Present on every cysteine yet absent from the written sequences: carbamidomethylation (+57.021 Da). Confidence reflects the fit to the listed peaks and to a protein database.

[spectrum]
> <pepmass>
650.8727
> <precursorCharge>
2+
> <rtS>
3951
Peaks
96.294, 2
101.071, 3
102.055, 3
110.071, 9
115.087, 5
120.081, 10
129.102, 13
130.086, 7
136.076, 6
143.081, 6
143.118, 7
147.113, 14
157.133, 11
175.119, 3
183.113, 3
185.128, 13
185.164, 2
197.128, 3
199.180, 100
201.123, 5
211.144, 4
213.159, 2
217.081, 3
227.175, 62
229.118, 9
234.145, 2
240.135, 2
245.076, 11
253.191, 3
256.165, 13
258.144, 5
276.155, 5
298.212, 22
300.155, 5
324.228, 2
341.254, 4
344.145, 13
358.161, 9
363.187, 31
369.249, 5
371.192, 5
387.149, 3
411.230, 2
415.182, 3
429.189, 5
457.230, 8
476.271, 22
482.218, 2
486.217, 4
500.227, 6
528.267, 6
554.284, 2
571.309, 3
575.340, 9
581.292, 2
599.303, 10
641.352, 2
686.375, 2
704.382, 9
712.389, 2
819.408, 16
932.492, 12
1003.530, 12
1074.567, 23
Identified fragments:
- y1, 147.113
- y2, 276.155
- y3, 363.187
- y4, 476.271
- y5, 575.340
- y6, 704.382
- y7, 819.408
- y8, 932.492
- y9, 1003.530
- y10, 1074.567
- b2, 227.175
- b3, 298.212
- b4, 369.249
- y1-18, 129.102
- y1-17, 130.086
- y2-18, 258.144
- y6-18, 686.375
- a2, 199.180
- a4, 341.254
- int AA-28, 115.087
- int AA, 143.081
- int LA-28, 157.133
- int IS-18, 183.113
- int LA, 185.128
- int VI-28, 185.164
- int IS, 201.123
- int VI, 213.159
- int SE, 217.081
- int LD, 229.118
- int DE, 245.076
- int LAA, 256.165
- int ALD, 300.155
- int DEV, 344.145
- int LDE, 358.161
- int AALD, 371.192
- int LDEV, 457.230
- immonium E, 102.055
Peptide call: LLAALDEVISEK - confident, 99%
PTMs: none
Chemical formula: C58H101N13O20
Intensity explained: 82%
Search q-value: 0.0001
Source protein: L-rhamnose isomerase (rhaA, P58506)
Organism: Escherichia coli
Observed mass: 1299.731 Da

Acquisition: Sample species: Escherichia coli. Protein cleavage by trypsin. Mass spectrometer Q Exactive, fragmentation HCD.